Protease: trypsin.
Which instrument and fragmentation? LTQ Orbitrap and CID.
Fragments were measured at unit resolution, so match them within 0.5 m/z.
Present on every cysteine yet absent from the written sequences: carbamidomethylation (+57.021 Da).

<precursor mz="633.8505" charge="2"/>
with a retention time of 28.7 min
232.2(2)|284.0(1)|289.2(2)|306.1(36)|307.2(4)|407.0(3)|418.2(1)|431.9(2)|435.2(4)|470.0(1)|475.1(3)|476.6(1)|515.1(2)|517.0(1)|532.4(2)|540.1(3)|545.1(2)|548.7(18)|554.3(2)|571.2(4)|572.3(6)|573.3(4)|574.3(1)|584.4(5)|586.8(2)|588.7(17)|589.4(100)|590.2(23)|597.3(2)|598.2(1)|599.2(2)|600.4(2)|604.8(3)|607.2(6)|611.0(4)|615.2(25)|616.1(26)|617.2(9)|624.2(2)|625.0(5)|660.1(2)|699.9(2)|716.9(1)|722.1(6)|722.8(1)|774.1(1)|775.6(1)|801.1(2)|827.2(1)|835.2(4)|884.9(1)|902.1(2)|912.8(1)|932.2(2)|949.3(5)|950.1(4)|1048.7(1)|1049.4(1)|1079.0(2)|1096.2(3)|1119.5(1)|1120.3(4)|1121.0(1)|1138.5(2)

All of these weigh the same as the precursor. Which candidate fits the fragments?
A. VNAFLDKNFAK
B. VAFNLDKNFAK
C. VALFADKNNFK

B, i.e. VAFNLDKNFAK.

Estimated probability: 0.99
Explained peaks:
* 607.2 = y5+
* 722.1 = y6+
* 835.2 = y7+
* 949.3 = y8+
* 475.1 = y8++
* 1096.2 = y9+
* 548.7 = y9++
* 1120.3 = b10+
* 932.2 = y8-NH3+